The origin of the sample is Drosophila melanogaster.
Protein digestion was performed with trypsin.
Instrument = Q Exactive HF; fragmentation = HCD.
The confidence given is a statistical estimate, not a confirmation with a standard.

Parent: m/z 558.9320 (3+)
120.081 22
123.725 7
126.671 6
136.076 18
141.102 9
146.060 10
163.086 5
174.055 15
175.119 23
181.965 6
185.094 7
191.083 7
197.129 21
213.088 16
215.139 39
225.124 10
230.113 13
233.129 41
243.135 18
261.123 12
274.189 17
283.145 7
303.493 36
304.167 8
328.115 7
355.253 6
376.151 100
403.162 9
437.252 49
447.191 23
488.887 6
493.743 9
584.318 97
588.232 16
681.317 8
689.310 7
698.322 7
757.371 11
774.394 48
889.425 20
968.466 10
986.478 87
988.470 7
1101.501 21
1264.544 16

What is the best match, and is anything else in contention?
ELAPYDPDW[Trp->Kynurenin]FYVR (90%)

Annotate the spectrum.
376.151 [int. PYD]; 584.318 [y4]; 986.478 [y7]; 437.252 [y3]; 774.394 [y5]; 233.129 [int. PY-CO]; 215.139 [a2]; 447.191 [int. APYD]; 175.119 [y1]; 120.081 [immonium F]; 1101.501 [y8]; 889.425 [y6]; 243.135 [b2]; 136.076 [immonium Y]; 274.189 [y2]; 588.232 [int. PYDPD]; 1264.544 [y9]; 213.088 [int. DP]; 261.123 [int. PY]; 757.371 [y5-NH3]; 225.124 [b2-H2O]; 968.466 [y7-H2O]; 493.743 [y7++]; 403.162 [int. PDW[Trp->Kynurenin]]; 681.317 [y10++]; 689.310 [b6]; 328.115 [int. DPD]; 185.094 [int. DP-CO]